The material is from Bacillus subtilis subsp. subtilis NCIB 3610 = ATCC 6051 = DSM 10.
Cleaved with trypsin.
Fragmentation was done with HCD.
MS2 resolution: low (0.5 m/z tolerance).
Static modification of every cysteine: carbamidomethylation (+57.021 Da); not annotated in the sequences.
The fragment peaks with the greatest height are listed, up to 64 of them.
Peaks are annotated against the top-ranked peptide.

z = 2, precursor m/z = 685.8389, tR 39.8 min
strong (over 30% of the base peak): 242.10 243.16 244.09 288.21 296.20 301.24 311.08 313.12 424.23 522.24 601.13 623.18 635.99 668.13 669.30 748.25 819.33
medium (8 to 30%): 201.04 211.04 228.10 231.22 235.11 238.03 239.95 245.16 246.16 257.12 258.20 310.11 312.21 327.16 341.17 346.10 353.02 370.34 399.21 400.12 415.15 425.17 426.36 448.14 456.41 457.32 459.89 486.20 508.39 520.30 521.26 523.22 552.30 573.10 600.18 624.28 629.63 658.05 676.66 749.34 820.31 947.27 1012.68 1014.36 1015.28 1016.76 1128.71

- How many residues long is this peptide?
  Number of residues: 13.

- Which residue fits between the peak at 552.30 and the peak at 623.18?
  A gap of 70.88 fits alanine (A), residue mass 71.04.

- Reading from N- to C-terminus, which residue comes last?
  Lysine [K].

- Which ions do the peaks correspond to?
  - 415.15: y4
- 486.20: y5 +A
- 601.13: y6 +D
- 748.25: y7 +F
- 819.33: y8 +A
- 947.27: y9 +Q
- 296.20: b3 +(-17.03)-QAL
- 424.23: b4 +Q
- 552.30: b5 +Q
- 623.18: b6 +A
- 301.24: y3 or y6²⁺
- 676.66: prec-H2O²⁺
- 624.28: b6+i
- 749.34: y7+i
- 820.31: y8+i

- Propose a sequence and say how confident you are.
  {"(-17.03)-QALQQAFDANPGK": 0.99}

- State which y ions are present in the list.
  y4, y5, y6, y7, y8 and y9.

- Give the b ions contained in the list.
  b3, b4, b5 and b6.

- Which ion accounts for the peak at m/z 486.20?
  m/z 486.20 is assigned as y5, that is, the last 5 residues (ANPGK), charge 1+.

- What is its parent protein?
  Uncharacterized protein YqkB (yqkB, P54565), residues 11 to 23.